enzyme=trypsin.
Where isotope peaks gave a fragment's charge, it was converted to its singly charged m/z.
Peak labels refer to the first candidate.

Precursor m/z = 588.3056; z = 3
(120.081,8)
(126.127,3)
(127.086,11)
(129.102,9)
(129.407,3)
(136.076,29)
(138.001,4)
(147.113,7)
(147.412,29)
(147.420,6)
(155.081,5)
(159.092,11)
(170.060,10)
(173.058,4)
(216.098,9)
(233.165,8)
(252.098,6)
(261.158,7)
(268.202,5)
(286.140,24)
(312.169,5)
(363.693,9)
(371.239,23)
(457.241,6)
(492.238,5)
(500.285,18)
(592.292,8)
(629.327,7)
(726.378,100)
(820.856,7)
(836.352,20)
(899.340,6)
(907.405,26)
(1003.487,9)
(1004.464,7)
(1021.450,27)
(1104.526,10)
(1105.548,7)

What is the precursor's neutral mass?
From (m/z − 1.00728) × 3 we get 1761.895 Da.

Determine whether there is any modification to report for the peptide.
None.

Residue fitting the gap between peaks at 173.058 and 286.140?
The step is 113.082; leucine or isoleucine (L/I) has residue mass 113.084 and matches it.

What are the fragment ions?
371.239 y3 +PVR, 500.285 y4 +E, 629.327 y5 +E, 726.378 y6 +P, 363.693 y6 2+, 1003.487 y8 +NY, 1104.526 y9 +T, 173.058 b2 +GD, 286.140 b3 +L, 216.098 internal TN, 233.165 internal LF-CO, 261.158 internal LF, 120.081 imm. F, 136.076 imm. Y

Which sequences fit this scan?
GDLLFLTNYPEEPVR
Confidence: firm, 99%

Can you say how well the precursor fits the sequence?
The deviation from the calculated m/z of 588.3052 is +0.7 ppm.

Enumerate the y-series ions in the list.
y3, y4, y5, y6, y8 and y9.

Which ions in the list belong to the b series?
b2 and b3.

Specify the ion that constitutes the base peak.
m/z 726.378 is due to y6, that is, the last 6 residues (PEEPVR), charge 1+.